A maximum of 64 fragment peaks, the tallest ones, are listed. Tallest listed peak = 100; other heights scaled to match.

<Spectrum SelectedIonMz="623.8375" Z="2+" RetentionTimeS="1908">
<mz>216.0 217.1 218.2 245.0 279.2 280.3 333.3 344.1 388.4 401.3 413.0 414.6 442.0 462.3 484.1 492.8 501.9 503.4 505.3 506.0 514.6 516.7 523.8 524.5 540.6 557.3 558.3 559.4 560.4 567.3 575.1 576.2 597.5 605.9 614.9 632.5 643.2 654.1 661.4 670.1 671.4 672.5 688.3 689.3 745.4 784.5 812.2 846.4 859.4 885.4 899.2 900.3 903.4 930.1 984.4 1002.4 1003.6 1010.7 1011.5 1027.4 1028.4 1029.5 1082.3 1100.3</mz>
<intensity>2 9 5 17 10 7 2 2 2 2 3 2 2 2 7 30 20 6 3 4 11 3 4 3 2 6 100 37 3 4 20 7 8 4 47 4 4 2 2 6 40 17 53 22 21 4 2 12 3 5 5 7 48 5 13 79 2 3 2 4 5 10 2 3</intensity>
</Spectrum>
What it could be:
#1 LMVGTIEDAVAK - firm, 99%
Precursor error: -2.7 ppm | Matched intensity: 55% | Bonds covered: 7 of 11 | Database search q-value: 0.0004 | Protein match: ATP synthase subunit beta (atpD_2, A0A1F2PFQ4) | Residues: 449-460 | Observed mass: 1245.660 Da | Order not fixed by the main ion series: I6-D8, A9-V10, A11-K12
Annotation:
558.3,y_11-H2O++
1002.4,y_10+
903.4,y_9+
614.9,parent-H2O++
492.8,y_10-H2O++
745.4,y_7+
501.9,y_10++ or b_5+
245.0,b_2+
984.4,y_10-H2O+
846.4,y_8+
1029.5,b_10+
217.1,a_2+
484.1,b_5-H2O+
885.4,y_9-H2O+
567.3,y_11++
859.4,b_8+
401.3,b_4+
344.1,b_3+

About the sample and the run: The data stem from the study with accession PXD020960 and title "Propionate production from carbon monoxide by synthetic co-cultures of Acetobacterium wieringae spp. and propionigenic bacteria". The study covers Acetobacterium wieringae and Anaerotignum neopropionicum DSM 3847. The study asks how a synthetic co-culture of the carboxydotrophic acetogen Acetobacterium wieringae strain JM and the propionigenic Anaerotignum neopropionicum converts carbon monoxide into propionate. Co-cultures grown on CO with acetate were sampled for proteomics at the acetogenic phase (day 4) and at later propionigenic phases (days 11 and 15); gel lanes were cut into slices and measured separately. The sample: strain: Acetobacterium wieringae strain JM + Anaerotignum neopropionicum DSM 3847; material: cell pellet; treatment: carbon monoxide with 20 mM acetate; medium: basal medium with 1 mM formate, 0.1 g/L yeast extract, 20 mM acetate, CO/N2/CO2 (50:30:20) headspace; time: day 15; extract: SDS lysate, in-gel trypsin digest; fraction: gel slice 1. The protein sample was treated with trypsin for digestion. Recorded with CID fragmentation (instrument: LTQ Orbitrap). Expect fragment mass errors of up to 0.5 m/z.